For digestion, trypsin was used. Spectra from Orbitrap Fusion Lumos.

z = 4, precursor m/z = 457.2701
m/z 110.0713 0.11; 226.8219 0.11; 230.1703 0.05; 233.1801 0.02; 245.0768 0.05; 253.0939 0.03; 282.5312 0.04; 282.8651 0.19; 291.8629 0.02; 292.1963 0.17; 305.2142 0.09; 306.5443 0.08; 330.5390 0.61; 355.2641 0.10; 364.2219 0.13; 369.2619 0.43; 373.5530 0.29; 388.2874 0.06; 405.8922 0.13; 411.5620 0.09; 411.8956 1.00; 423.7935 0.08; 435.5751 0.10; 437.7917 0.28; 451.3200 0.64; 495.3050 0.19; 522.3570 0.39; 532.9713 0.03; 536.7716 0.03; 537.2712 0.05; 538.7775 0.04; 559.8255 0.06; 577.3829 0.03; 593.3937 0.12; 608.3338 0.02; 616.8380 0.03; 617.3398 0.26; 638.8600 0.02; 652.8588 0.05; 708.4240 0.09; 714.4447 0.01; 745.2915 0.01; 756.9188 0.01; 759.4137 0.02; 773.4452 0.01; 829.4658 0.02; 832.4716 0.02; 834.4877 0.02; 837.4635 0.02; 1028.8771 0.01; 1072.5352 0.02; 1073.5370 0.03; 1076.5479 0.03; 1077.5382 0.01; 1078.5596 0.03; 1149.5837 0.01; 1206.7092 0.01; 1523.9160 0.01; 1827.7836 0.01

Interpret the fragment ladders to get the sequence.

The precursor's neutral mass is 1825.051 Da, given m/z 457.2701 and charge 4+.

The y ladder begins at 19.018 (water plus a proton) and is read from the C-terminus:
y1 451.3200: +432.3022 = K(+304.21)
y2 522.3570: +71.0370 = A
y3 593.3937: +71.0367 = A
y4 708.4240: +115.0303 = D
y5 837.4635: +129.0395 = E
Interval from the last y ion to the full peptide (MH+): 988.60 = a stretch of undetermined residues

These singly charged ions give only part of the sequence: [gap 988.60]EDAAK[+304.2071].

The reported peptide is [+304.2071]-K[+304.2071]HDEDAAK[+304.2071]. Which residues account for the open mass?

The gap of 988.60 is [+304.2071]-K[+304.2071]HD, calculated 988.595.
Peptide mass: 1825.052 Da (calculated).

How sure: near certain
Ion assignments: imm(H) at 110.0713; int(DE) at 245.0768; int(HD) at 253.0939; b2+++ at 292.1963; tag ion at 305.2142; b3+++ at 330.5390; b1++ at 369.2619; b4+++ at 373.5530; b5+++ at 411.8956; b6+++ at 435.5751; b2++ at 437.7917; y1 at 451.3200; b3++ at 495.3050; y2 at 522.3570; b4++ at 559.8255; y3 at 593.3937; b5-H2O++ at 608.3338; b5++ at 617.3398; b6++ at 652.8588; y4 at 708.4240; y5 at 837.4635